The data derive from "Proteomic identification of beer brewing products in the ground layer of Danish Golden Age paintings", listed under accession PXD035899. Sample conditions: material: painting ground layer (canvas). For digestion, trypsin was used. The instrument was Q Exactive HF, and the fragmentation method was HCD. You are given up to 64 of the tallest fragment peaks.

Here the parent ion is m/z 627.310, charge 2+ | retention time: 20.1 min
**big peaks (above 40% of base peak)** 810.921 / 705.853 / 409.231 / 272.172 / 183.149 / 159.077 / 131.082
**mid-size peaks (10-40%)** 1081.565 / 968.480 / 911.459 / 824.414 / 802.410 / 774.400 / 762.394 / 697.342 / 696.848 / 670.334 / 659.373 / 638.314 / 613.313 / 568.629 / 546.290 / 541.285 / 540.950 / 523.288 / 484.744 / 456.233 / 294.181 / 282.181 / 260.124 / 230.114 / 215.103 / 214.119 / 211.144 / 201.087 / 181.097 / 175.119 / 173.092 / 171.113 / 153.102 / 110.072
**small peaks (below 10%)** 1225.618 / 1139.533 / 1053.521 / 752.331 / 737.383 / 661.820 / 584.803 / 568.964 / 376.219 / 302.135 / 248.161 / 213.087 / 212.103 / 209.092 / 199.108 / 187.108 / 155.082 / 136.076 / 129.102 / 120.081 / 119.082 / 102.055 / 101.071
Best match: AETQSVDFQTK - probable
Modified residues: none | Calculated monoisotopic mass: 1252.5935 Da | Intensity explained: 14% | Backbone bonds with an ion: 8 of 10 | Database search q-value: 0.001 | Residues the ladder does not order: A1-E2, T10-K11
Peaks accounted for: 248.16: y2, 376.22: y3, 523.29: y4, 638.31: y5, 737.38: y6, 824.41: y7, 1053.52: y9, 201.09: b2, 302.14: b3, 129.10: y1-18, 173.09: a2, 101.07: immonium Q, 102.06: immonium E, 120.08: immonium F